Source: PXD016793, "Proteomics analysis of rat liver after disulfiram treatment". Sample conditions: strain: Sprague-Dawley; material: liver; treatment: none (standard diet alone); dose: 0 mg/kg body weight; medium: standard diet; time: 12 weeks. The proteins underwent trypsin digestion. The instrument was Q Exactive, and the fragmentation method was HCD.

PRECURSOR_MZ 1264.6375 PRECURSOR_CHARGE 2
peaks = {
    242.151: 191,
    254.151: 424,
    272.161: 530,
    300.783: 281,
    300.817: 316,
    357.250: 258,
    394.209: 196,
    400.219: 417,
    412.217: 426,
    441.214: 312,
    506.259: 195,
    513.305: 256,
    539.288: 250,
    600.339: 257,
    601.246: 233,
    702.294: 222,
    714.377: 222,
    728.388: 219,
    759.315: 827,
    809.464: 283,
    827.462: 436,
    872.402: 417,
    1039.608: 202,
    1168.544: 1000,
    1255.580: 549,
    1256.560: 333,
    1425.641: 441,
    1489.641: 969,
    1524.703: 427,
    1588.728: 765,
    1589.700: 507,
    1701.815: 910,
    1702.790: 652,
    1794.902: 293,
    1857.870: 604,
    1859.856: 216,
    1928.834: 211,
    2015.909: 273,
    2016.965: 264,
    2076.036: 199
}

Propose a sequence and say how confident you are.
ISALQSAGVIVSM[+15.9949]SPAQLGTC[+57.0215]MYK
Estimated confidence: 99%

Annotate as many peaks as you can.
441.21 -> y3; 601.25 -> y4; 702.29 -> y5; 759.32 -> y6; 872.40 -> y7; 1168.54 -> y10; 1255.58 -> y11; 1489.64 -> y13; 1588.73 -> y14; 1701.82 -> y15; 1857.87 -> y17; 272.16 -> b3; 513.31 -> b5; 600.34 -> b6; 728.39 -> b8; 827.46 -> b9; 1039.61 -> b11; 1425.64 -> y13-CH4SO; 254.15 -> b3-H2O; 809.46 -> b9-H2O; 242.15 -> int(LQ); 400.22 -> int(SALQ)